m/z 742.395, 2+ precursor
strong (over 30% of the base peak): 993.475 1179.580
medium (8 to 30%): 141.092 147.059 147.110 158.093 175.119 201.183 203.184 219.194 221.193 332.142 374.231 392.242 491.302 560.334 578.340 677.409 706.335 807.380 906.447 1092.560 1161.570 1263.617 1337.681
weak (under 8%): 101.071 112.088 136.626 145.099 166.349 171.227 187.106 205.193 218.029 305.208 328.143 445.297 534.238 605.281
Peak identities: 175.119 -> y1 +R, 534.238 -> y4 +GQC(pam), 605.281 -> y5 +A, 706.335 -> y6 +T, 807.380 -> y7 +T, 906.447 -> y8 +V, 993.475 -> y9 +S, 1092.560 -> y10 +V, 392.242 -> b1 +(itraq8)-S, 578.340 -> b3 +VS, 677.409 -> b4 +V, 158.093 -> y1-NH3, 332.142 -> y2-NH3, 560.334 -> b3-H2O, 101.071 -> immonium Q, 112.088 -> immonium R-NH3
Best hit: (itraq8)-SVSVTTAGQC(pam)R, 75% / something else, 25%

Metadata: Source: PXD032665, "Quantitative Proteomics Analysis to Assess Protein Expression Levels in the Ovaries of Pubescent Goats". Taxon: Capra hircus. The proteins were cleaved with trypsin. Data acquired on Q Exactive HF.